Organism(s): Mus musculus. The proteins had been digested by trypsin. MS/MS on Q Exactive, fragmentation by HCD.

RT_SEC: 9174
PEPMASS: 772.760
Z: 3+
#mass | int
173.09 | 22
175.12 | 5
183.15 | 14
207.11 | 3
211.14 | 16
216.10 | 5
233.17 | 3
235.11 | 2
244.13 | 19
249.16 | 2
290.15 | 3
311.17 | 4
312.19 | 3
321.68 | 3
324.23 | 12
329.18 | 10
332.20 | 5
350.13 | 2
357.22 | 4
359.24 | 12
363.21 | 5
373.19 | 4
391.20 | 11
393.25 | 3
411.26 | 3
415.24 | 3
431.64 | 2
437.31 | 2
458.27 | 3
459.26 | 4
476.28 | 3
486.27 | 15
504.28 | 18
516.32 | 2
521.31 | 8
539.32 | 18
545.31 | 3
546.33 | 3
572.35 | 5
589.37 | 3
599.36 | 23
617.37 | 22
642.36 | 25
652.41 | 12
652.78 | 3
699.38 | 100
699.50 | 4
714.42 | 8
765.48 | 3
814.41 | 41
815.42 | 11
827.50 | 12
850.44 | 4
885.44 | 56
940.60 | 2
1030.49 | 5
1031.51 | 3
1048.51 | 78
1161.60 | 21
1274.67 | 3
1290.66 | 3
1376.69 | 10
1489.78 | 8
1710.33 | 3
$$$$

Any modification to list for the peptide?
The answer is no.

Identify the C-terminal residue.
Residue: arginine (R).

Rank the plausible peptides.
TAAFLLPILSQIYADGPGEALR
How sure: secure
Close rivals: none found

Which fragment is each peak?
173.09 -> b2; 175.12 -> y1; 183.15 -> internal-LP-CO; 207.11 -> internal-YA-CO; 211.14 -> internal-LP; 216.10 -> internal-SQ; 235.11 -> internal-YA; 244.13 -> b3; 290.15 -> internal-AAF; 311.17 -> internal-LSQ-H2O; 321.68 -> y6^2; 324.23 -> internal-LLP; 329.18 -> internal-LSQ; 332.20 -> internal-AFL; 359.24 -> y3; 363.21 -> a4; 373.19 -> b4-H2O; 391.20 -> b4; 411.26 -> internal-PILS; 476.28 -> a5; 486.27 -> b5-H2O; 504.28 -> b5; 539.32 -> internal-PILSQ; 545.31 -> y5; 589.37 -> a6; 599.36 -> b6-H2O; 617.37 -> b6; 642.36 -> y6; 652.41 -> internal-PILSQI; 699.38 -> y7; 714.42 -> b7; 814.41 -> y8; 827.50 -> b8; 885.44 -> y9; 1030.49 -> y10-H2O; 1048.51 -> y10; 1161.60 -> y11; 1376.69 -> y13; 1489.78 -> y14

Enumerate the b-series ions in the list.
b2, b3, b4, b5, b6, b7 and b8.

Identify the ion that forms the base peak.
The peak at m/z 699.38 comes from y7, that is, the last 7 residues (GPGEALR), charge 1+.

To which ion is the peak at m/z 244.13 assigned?
The peak at m/z 244.13 comes from b3, that is, the first 3 residues (TAA), charge 1+.

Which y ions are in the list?
y1, y3, y5, y6, y7, y8, y9, y10, y11, y13 and y14.